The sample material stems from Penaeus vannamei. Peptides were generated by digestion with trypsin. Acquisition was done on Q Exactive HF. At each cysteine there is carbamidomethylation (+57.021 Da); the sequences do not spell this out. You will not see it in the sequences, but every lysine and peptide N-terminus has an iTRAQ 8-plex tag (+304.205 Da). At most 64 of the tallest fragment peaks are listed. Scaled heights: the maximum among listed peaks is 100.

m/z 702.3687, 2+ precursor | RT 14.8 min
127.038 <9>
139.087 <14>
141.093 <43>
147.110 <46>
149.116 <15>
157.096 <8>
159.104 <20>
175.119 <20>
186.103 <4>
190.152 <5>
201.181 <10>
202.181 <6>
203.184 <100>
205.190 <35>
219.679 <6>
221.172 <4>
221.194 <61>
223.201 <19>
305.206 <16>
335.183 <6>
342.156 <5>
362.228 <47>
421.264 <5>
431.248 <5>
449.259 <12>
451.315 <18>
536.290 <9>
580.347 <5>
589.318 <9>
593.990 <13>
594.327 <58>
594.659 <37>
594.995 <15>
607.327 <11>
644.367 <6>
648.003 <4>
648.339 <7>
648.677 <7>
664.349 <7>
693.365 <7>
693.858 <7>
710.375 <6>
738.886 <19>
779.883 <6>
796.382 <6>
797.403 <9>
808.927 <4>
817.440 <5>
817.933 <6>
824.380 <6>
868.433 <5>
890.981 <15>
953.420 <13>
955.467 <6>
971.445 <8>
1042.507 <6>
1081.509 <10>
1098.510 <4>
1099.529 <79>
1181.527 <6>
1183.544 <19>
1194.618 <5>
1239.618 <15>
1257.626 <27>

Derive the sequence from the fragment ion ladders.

At charge 2+, a precursor m/z of 702.3687 gives a neutral mass of 1402.723 Da.

From the C-terminus, the y series, with water plus one proton (19.018) as its origin:
y1 451.315: +432.297 = K(+304.21)
y2 580.347: +129.032 = E
y4 797.403: +217.056 = a mass that would fit C(+57.02) + G
y5 868.433: +71.030 = A
y6 955.467: +87.034 = S
y7 1042.507: +87.040 = S
Difference between MH+ and the last y ion: 361.22 = G with the terminal +304.21

b series, read from the N-terminus, beginning at a proton (1.007):
b1 362.228: +361.221 = G with the terminal +304.21
b2 449.259: +87.031 = S
b3 536.290: +87.031 = S
b4 607.327: +71.037 = A
b5 664.349: +57.022 = G
b6 824.380: +160.031 = C(+57.02)
b7 953.420: +129.040 = E
Final b -> MH+ less water: 432.30 = K(+304.21)

So the match is GSSAGCEK, and its mass works out to 1402.734 Da.

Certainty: confident, 99%
Peak annotations:
y1 451.315
y2 580.347
y4 797.403
y5 868.433
y6 955.467
y7 1042.507
b1 362.228
b2 449.259
b3 536.290
b4 607.327
b5 664.349
b6 824.380
b7 953.420
b2-H2O 431.248
b4-H2O 589.318
a2 421.264
a6 796.382
parent-H2O++ 693.365
parent-NH3++ 693.858
intact tag 305.206